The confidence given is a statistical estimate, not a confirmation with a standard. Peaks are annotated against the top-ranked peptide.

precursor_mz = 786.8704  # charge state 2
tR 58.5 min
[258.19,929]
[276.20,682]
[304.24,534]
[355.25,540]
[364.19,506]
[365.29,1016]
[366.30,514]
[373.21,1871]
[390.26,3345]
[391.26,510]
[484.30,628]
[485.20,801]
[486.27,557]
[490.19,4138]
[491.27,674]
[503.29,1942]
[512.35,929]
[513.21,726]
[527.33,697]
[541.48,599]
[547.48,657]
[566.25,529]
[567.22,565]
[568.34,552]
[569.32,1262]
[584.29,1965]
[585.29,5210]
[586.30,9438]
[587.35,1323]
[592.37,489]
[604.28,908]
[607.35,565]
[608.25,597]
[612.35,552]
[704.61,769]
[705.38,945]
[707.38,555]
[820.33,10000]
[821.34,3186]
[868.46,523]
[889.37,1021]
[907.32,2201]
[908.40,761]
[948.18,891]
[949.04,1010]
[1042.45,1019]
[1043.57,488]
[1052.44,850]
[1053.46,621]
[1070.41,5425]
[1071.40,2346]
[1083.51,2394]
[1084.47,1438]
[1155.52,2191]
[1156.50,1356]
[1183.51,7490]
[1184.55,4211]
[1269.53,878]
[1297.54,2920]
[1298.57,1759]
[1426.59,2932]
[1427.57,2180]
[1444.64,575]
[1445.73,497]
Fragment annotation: y3 +NEK at 390.26, y4 +I at 503.29, y7 +DSY at 868.46, y9 +NT at 1083.51, y11 +AD at 1269.53, b2 +FR at 304.24, b4 +AD at 490.19, b5 +N at 604.28, b6 +T at 705.38, b7 +D at 820.33, b8 +S at 907.32, b9 +Y at 1070.41, b10 +I at 1183.51, b10^2 at 592.37, b11 +N at 1297.54, b12 +E at 1426.59, y2-18 at 258.19, y3-17 at 373.21, b5-18 at 586.30, b8-18 at 889.37, b9-18 at 1052.44, a9 at 1042.45, a10 at 1155.52, y4-18 or y8^2 at 485.20, y3 isotope at 391.26, b4 isotope at 491.27, b5-18 isotope at 587.35, b7 isotope at 821.34, b8 isotope at 908.40, b9 isotope at 1071.40, y9 isotope at 1084.47, b10 isotope at 1184.55, b11 isotope at 1298.57, b12 isotope at 1427.57
Peptide matches:
1. FRADNTDSYINEK	99%
Error: +3.0 ppm; Share of listed intensity explained: 76%; Bond coverage: 10 of 12; Organism: Bdellovibrio bacteriovorus; Neutral mass: 1571.726 Da; Order taken from the database: F1-R2, A3-D4

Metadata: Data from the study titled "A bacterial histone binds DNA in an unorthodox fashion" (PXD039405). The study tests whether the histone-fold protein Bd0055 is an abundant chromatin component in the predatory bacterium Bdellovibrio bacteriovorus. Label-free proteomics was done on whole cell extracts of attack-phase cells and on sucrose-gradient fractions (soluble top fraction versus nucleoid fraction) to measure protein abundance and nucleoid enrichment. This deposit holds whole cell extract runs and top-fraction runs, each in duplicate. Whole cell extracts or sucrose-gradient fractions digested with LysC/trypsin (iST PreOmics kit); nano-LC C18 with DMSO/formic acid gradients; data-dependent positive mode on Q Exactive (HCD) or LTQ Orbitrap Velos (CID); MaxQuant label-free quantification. Sample details: organism: Bdellovibrio bacteriovorus; material: cells; extract: sucrose gradient top fraction (soluble cytosolic proteins); method: LTQ Orbitrap Velos, CID, 120 min stepped gradient. Proteins were subjected to digestion with trypsin. Fragmentation by CID. Low-resolution MS/MS; allow 0.5 m/z on fragment masses.